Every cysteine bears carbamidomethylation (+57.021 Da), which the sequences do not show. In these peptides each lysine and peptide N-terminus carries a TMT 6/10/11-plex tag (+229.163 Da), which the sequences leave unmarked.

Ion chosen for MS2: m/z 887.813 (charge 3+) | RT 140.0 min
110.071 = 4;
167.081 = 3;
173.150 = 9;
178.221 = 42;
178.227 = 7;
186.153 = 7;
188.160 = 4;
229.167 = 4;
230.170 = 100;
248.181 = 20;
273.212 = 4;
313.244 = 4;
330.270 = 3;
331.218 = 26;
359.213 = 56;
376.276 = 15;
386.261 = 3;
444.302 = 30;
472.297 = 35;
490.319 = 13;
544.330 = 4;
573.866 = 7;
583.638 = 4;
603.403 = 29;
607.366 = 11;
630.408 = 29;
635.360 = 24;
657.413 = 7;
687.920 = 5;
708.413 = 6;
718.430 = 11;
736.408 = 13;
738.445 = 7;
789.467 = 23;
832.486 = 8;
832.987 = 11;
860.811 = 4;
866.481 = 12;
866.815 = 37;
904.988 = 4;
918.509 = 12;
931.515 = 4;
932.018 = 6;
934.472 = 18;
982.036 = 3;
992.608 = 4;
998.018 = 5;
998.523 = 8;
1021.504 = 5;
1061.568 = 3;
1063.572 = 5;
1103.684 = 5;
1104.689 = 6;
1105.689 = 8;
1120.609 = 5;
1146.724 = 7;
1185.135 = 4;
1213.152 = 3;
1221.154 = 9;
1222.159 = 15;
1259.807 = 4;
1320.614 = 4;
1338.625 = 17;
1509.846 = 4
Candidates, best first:
1) EIYTM[+15.9949]DSTTDIKADINK: 99%
Elemental formula: C107[13C]12H196N23[15N]3O39S; Calculated monoisotopic mass: 2660.4187 Da; Intensity explained: 66%; Cleavages seen: 14 of 16; Source protein: Lysosome-associated membrane glycoprotein 1 (Lamp1, P11438); Position in protein: 129-145; Protein's organism: Mus musculus
Fragment annotation:
110.071 = 4 [unassigned];
167.081 = 3 [unassigned];
173.150 = 9 [unassigned];
178.221 = 42 [unassigned];
178.227 = 7 [unassigned];
186.153 = 7 [unassigned];
188.160 = 4 [unassigned];
229.167 = 4 [unassigned];
230.170 = 100 [tag ion];
248.181 = 20 [unassigned];
273.212 = 4 [unassigned];
313.244 = 4 [unassigned];
330.270 = 3 [unassigned];
331.218 = 26 [a1];
359.213 = 56 [b1];
376.276 = 15 [y1];
386.261 = 3 [unassigned];
444.302 = 30 [a2];
472.297 = 35 [b2];
490.319 = 13 [y2];
544.330 = 4 [internal KAD];
573.866 = 7 [y6^2+];
583.638 = 4 [unassigned];
603.403 = 29 [y3];
607.366 = 11 [a3];
630.408 = 29 [y7^2+];
635.360 = 24 [b3];
657.413 = 7 [internal DIKA];
687.920 = 5 [y8^2+];
708.413 = 6 [a4];
718.430 = 11 [y4];
736.408 = 13 [b4];
738.445 = 7 [y9^2+];
789.467 = 23 [y5];
832.486 = 8 [y11^2+];
832.987 = 11 [y11^2+ iso1];
860.811 = 4 [unassigned];
866.481 = 12 [precursor-CH4SO^3+];
866.815 = 37 [unassigned];
904.988 = 4 [unassigned];
918.509 = 12 [unassigned];
931.515 = 4 [unassigned];
932.018 = 6 [unassigned];
934.472 = 18 [b6-CH4SO];
982.036 = 3 [unassigned];
992.608 = 4 [unassigned];
998.018 = 5 [unassigned];
998.523 = 8 [unassigned];
1021.504 = 5 [b14-NH3^2+];
1061.568 = 3 [unassigned];
1063.572 = 5 [unassigned];
1103.684 = 5 [unassigned];
1104.689 = 6 [unassigned];
1105.689 = 8 [unassigned];
1120.609 = 5 [unassigned];
1146.724 = 7 [y6];
1185.135 = 4 [unassigned];
1213.152 = 3 [unassigned];
1221.154 = 9 [unassigned];
1222.159 = 15 [unassigned];
1259.807 = 4 [y7];
1320.614 = 4 [unassigned];
1338.625 = 17 [b10-CH4SO];
1509.846 = 4 [unassigned]

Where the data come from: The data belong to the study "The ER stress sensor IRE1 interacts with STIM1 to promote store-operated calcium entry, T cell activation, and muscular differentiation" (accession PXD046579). The specimen is from Mus musculus. Phosphoproteomic comparison of IRE1 knockout mouse embryonic fibroblasts with knockout cells re-expressing HA-tagged IRE1, grown in 25 mM glucose medium. Biological replicates of both genotypes were TMT-labelled, pooled and analysed in a single multiplexed run after phosphopeptide enrichment. Sample conditions: strain: mouse embryonic fibroblasts; material: cells; medium: 25 mM glucose medium; extract: Fe-NTA phosphopeptide enrichment; mixed genotypes: IRE1 knockout and IRE1 knockout with IRE1-HA re-expression. The protease here was trypsin. Instrument: Orbitrap Fusion Lumos (fragmentation by HCD).